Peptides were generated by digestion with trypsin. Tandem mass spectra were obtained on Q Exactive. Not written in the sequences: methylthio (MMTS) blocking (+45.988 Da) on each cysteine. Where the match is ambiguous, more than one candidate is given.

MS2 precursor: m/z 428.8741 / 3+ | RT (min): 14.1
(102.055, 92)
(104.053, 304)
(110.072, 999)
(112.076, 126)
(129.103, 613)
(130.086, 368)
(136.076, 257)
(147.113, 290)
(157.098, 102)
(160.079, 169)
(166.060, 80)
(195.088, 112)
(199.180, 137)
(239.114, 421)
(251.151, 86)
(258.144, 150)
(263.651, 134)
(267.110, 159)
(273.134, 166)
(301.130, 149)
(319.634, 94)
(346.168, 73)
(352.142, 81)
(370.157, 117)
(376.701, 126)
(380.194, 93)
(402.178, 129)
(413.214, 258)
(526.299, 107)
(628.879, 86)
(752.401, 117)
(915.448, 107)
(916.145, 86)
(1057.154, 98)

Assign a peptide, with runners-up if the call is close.
MTHYPEIHEK
Reliability: 0.99

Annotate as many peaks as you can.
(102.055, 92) [imm E]
(104.053, 304) [imm M]
(110.072, 999) [imm H]
(112.076, 126) [unassigned]
(129.103, 613) [y1-H2O]
(130.086, 368) [y1-NH3]
(136.076, 257) [imm Y]
(147.113, 290) [y1]
(157.098, 102) [unassigned]
(160.079, 169) [unassigned]
(166.060, 80) [unassigned]
(195.088, 112) [unassigned]
(199.180, 137) [unassigned]
(239.114, 421) [internal TH]
(251.151, 86) [internal IH]
(258.144, 150) [y2-H2O]
(263.651, 134) [y4++]
(267.110, 159) [b4++]
(273.134, 166) [internal HY-CO]
(301.130, 149) [internal HY]
(319.634, 94) [unassigned]
(346.168, 73) [unassigned]
(352.142, 81) [b3-H2O]
(370.157, 117) [b3]
(376.701, 126) [y6++]
(380.194, 93) [internal EIH]
(402.178, 129) [internal THY]
(413.214, 258) [y3]
(526.299, 107) [y4]
(628.879, 86) [unassigned]
(752.401, 117) [y6]
(915.448, 107) [y7]
(916.145, 86) [unassigned]
(1057.154, 98) [unassigned]

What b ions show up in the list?
b3 and b4.

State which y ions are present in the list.
y1, y3, y4, y6 and y7.